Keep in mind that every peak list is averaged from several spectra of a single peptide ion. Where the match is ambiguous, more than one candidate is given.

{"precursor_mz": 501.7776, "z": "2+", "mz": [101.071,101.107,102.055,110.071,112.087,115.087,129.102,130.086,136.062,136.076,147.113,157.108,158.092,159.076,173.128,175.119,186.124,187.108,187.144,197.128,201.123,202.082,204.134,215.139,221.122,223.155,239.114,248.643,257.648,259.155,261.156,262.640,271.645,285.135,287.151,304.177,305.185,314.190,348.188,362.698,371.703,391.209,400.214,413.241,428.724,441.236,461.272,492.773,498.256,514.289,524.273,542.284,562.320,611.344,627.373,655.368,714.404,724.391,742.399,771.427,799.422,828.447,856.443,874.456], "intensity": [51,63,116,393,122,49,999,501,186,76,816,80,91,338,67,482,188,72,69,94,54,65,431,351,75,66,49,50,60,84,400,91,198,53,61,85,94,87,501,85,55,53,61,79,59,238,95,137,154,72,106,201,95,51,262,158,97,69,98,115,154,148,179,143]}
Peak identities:
* 101.107 = imm K
* 110.071 = imm H
* 112.087 = imm R-NH3
* 129.102 = y1-H2O
* 130.086 = y1-NH3
* 147.113 = y1
* 173.128 = int LS-CO
* 186.124 = y2-H2O
* 187.108 = y2-NH3
* 187.144 = int TL-CO
* 197.128 = int TL-H2O
* 201.123 = int LS
* 202.082 = int SGG
* 204.134 = y2
* 215.139 = int TL
* 239.114 = int HT
* 261.156 = y3
* 262.640 = b4-H2O++
* 271.645 = b4++
* 285.135 = int FH
* 287.151 = b2-NH3
* 304.177 = b2
* 348.188 = y4
* 362.698 = b6-H2O++
* 371.703 = b6++
* 391.209 = b7-H2O++
* 400.214 = b7++
* 413.241 = a3
* 428.724 = b8++
* 441.236 = b3
* 461.272 = y5
* 492.773 = precursor-H2O++
* 514.289 = a4
* 524.273 = b4-H2O
* 542.284 = b4
* 562.320 = y6
* 627.373 = a5
* 655.368 = b5
* 714.404 = a6
* 724.391 = b6-H2O
* 742.399 = b6
* 771.427 = a7
* 799.422 = b7
* 828.447 = a8
* 856.443 = b8
Likeliest peptide: RFHTLSGGK (99%)
PTMs: none; Formula: C44H71N15O12; Theoretical neutral mass: 1001.5407 Da; Intensity explained: 78%; Backbone bonds with an ion: 7 of 8; Residues whose order the peaks leave open: R1-F2

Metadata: In terms of species, the sample is from Escherichia coli. Frag. method: HCD.